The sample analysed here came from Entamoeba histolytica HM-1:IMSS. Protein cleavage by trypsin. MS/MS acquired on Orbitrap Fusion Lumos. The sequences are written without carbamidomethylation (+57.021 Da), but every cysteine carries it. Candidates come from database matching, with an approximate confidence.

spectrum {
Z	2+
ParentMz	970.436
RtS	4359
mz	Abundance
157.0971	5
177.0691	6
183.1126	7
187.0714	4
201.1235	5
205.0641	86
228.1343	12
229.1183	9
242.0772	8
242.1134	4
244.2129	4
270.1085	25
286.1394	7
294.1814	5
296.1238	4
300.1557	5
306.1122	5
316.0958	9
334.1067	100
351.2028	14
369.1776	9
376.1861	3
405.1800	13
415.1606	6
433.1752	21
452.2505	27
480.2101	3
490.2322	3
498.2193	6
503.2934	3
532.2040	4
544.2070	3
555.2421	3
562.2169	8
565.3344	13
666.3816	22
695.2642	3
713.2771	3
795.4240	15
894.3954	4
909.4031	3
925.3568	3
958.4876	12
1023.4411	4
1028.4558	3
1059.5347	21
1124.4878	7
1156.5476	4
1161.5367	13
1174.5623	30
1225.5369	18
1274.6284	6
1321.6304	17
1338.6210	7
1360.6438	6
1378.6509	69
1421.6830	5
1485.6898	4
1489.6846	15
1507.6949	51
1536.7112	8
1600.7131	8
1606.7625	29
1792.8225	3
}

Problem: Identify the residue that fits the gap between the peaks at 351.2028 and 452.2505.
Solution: The difference is 101.0477, which corresponds to threonine (T), residue mass 101.0477.

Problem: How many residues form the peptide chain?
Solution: Residue count: 17.

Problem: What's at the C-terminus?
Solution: Residue: lysine (K).

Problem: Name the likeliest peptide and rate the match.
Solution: M[Oxidation]GEVEGFDTYETLTGFK - secure, 99%

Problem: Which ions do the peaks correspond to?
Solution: 177.0691 [a2], 187.0714 [internal-GE], 201.1235 [internal-EV-CO], 205.0641 [b2], 229.1183 [internal-EV], 270.1085 [b3-CH4SO], 286.1394 [internal-GEV], 294.1814 [y2], 306.1122 [a3], 316.0958 [b3-H2O], 334.1067 [b3], 351.2028 [y3], 369.1776 [b4-CH4SO], 405.1800 [a4], 415.1606 [b4-H2O], 433.1752 [b4], 452.2505 [y4], 498.2193 [b5-CH4SO], 544.2070 [b5-H2O], 555.2421 [b6-CH4SO], 562.2169 [b5], 565.3344 [y5], 666.3816 [y6], 795.4240 [y7], 958.4876 [y8], 1059.5347 [y9], 1156.5476 [y10-H2O], 1174.5623 [y10], 1321.6304 [y11], 1360.6438 [y12-H2O], 1378.6509 [y12], 1489.6846 [y13-H2O], 1507.6949 [y13], 1606.7625 [y14], 1792.8225 [y16]
Apparently also in the isolation window: GVAIDFITTEEM[Oxidation]DTINR (2+, m/z 970.97): 157.0971 [b2], 228.1343 [b3], 503.2934 [y4], 894.3954 [y7], 1023.4411 [y8], 1124.4878 [y9], 1225.5369 [y10], 1338.6210 [y11], 1485.6898 [y12], 1600.7131 [y13]